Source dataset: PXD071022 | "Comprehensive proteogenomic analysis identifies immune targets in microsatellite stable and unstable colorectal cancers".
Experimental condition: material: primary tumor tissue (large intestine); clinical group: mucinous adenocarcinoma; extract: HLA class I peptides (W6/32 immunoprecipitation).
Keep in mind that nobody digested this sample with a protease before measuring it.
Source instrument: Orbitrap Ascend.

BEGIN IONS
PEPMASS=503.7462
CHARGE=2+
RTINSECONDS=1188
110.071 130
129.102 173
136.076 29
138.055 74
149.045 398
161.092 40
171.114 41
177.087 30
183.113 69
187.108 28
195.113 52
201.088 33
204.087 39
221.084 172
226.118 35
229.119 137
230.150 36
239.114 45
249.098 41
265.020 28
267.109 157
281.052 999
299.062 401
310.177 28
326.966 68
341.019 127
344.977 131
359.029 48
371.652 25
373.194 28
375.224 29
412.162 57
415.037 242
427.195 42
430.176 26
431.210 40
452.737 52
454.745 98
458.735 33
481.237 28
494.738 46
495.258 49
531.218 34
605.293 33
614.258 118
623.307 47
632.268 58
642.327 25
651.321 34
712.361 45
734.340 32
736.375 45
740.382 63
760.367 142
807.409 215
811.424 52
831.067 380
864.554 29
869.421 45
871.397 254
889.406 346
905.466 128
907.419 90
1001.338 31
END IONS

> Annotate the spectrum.
375.22 [y3]; 740.38 [y6]; 869.42 [y7]; 267.11 [b2]; 430.18 [b3]; 531.22 [b4]; 632.27 [b5]; 760.37 [b6]; 889.41 [b7]; 229.12 [y2-H2O]; 249.10 [b2-H2O]; 412.16 [b3-H2O]; 614.26 [b5-H2O]; 871.40 [b7-H2O]; 239.11 [a2]; 494.74 [precursor-H2O++]; 110.07 [imm. H]; 136.08 [imm. Y]

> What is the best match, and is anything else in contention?
  HEYTTKEV 0.99